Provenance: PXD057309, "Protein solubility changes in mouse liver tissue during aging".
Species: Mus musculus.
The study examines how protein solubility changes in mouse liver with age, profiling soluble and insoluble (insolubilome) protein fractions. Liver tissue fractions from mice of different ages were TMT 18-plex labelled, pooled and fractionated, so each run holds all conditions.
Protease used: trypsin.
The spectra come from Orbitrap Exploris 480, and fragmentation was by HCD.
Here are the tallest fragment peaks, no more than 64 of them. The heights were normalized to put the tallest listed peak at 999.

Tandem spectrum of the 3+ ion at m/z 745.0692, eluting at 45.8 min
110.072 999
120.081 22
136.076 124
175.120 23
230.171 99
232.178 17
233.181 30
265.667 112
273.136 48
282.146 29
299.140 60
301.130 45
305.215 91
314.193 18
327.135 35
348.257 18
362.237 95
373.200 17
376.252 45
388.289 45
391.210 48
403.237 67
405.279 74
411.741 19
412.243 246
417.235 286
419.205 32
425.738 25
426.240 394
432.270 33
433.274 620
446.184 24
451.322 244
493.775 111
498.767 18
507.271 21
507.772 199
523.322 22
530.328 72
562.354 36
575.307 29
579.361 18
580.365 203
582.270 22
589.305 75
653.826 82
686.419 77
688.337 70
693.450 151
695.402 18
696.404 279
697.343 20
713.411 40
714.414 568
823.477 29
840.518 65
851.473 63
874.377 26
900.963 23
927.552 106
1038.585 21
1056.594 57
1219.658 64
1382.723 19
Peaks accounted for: 110.072 H immonium | 120.081 F immonium | 136.076 Y immonium | 273.136 internal HY-CO | 282.146 internal PPS | 299.140 internal YY-CO | 301.130 internal HY | 305.215 intact tag | 327.135 internal YY | 362.237 b1 | 405.279 a2 | 417.235 b6-H2O^2+ | 419.205 internal PPSH | 426.240 b6^2+ | 433.274 b2 | 451.322 y1 | 498.767 b7-H2O^2+ | 507.772 b7^2+ | 530.328 b3 | 562.354 y2-H2O | 580.365 y2 | 582.270 internal PPSHY | 589.305 b8^2+ | 653.826 b9^2+ | 686.419 a5 | 688.337 b10-H2O^2+ | 693.450 y3 | 696.404 b5-H2O | 697.343 b10^2+ | 714.414 b5 | 823.477 a6 | 840.518 y4 | 851.473 b6 | 900.963 y12^2+ | 927.552 y5 | 1038.585 y6-H2O | 1056.594 y6 | 1219.658 y7 | 1382.723 y8
Possible identities: {"[TMTpro]-GAPPSHYYESFLEK[TMTpro]": 0.99}
Modifications: a TMTpro tag on the N-terminus and a TMTpro tag on K14
Elemental formula: C92[13C]14H155N19[15N]4O29
Calculated mass: 2232.1712 Da
Precursor mass error: +6.5 ppm
Backbone bonds with an ion: 12 of 13
From protein: Signal-transducing adaptor protein 2 (Stap2, Q8R0L1)
Position in protein: 15-28
Order taken from the database: P4-S5